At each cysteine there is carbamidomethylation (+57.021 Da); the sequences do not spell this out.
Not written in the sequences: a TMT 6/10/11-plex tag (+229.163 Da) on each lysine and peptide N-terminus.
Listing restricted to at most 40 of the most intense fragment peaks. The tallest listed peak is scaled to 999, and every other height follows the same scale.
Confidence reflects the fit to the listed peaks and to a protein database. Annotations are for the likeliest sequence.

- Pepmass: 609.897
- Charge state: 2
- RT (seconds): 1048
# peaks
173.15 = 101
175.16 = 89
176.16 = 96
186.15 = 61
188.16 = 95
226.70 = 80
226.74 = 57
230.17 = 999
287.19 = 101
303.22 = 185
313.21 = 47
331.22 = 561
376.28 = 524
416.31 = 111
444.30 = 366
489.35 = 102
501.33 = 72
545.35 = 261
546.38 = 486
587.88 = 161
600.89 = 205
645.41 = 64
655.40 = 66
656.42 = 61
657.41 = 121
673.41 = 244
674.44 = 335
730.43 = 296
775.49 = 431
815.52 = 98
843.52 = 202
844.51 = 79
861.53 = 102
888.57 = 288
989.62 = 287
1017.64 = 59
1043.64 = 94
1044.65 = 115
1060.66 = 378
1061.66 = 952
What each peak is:
whole tag: 230.17
a1: 303.22
b1: 331.22
y1: 376.28
a2: 416.31
b2: 444.30
y2: 489.35
b3: 545.35
y3: 546.38
precursor-H2O(2+): 600.89
a4: 645.41
b4-H2O: 655.40
y4-NH3: 657.41
b4: 673.41
y4: 674.44
b5: 730.43
y5: 775.49
a6: 815.52
b6: 843.52
b6 isotope: 844.51
y6: 888.57
Putative peptide: TLTQGLK
Reliability: very likely, 90%
Elemental formula: C49[13C]8H101N11[15N]2O15
Calculated mass: 1217.7749 Da
Share of listed intensity explained: 67%

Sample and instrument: The sample was prepared from Arabidopsis thaliana. Conditions of this sample: material: whole seedlings. Digestion protease: trypsin. Note that the data were acquired on Q Exactive with HCD fragmentation.